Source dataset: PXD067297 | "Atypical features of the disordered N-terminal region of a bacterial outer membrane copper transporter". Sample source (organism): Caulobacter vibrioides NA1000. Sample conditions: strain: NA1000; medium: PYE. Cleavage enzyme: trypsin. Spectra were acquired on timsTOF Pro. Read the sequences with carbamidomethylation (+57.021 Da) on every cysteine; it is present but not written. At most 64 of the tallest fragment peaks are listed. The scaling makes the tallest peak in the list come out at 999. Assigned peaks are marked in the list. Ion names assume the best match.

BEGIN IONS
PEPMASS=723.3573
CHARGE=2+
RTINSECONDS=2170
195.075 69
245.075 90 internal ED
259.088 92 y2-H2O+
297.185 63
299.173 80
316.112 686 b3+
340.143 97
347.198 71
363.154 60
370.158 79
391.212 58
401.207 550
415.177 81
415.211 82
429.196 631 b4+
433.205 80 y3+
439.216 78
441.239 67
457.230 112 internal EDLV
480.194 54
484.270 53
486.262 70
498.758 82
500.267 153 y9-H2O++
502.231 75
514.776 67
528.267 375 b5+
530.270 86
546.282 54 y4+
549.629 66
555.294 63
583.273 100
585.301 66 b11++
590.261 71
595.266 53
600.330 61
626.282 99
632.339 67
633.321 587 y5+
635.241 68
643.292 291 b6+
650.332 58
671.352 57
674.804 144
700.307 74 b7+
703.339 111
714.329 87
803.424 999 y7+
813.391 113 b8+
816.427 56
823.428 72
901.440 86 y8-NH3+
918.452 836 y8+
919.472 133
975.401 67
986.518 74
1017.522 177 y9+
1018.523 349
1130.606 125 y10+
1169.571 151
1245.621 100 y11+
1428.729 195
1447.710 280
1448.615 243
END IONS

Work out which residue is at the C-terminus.
E = glutamate.

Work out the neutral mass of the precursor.
Taking the proton mass 1.00728 off the m/z and then multiplying by 2 gives 1444.700 Da.

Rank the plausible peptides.
AEDLVDGLSIREE
Match confidence: 99%

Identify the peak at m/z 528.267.
The peak at m/z 528.267 is assigned to b5+, which represents the first 5 residues (AEDLV), charge 1+.

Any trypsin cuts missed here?
Cleavage did not occur after R11; the total is 1.

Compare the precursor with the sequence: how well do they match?
Theoretical m/z = 723.3596, thus error = -3.1 ppm.